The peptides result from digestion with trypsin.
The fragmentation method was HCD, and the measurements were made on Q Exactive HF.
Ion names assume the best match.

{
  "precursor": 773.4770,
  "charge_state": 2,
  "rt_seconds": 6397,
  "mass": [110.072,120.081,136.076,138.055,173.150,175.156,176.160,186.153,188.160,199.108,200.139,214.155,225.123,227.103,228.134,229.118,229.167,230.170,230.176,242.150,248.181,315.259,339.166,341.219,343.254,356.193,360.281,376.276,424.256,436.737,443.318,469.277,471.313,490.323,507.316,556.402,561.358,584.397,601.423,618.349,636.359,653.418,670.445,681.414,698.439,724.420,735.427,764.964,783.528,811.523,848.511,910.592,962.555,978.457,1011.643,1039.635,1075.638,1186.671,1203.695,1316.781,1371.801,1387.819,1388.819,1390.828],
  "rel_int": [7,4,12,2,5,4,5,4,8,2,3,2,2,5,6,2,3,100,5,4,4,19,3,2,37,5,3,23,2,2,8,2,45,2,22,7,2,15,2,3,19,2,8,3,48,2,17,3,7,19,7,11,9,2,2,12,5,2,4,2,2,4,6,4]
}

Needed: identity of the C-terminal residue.
Lysine, i.e. K.

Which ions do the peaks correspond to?
y1 +K(+229.16) (376.276) | y2 +M (507.316) | y3 +E (636.359) | y4 +V (735.427) | y5 +I (848.511) | y6 +N (962.555) | y7 +L (1075.638) | y8 +Q (1203.695) | b1 +(+229.16)-L (343.254) | b2 +Q (471.313) | b3 +L (584.397) | b4 +N (698.439) | b5 +I (811.523) | b6 +V (910.592) | b7 +E (1039.635) | y3-H2O (618.349) | y8-NH3 (1186.671) | b4-NH3 (681.414) | a1 (315.259) | a2 (443.318) | a3 (556.402) | a4 (670.445) | a5 (783.528) | a7 (1011.643) | precursor-NH3(2+) (764.964) | internal LN-CO (200.139) | internal QL-CO (214.155) | internal LN (228.134) | internal VE (229.118) | internal QL (242.150) | internal LNI (341.219) | internal QLN (356.193) | internal QLNI (469.277) | intact tag (230.170)

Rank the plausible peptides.
(+229.16)-LQLNIVEMK(+229.16) (prob. 99%)

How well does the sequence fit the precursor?
Taking 773.4756 as the calculated m/z, the error equals +1.9 ppm.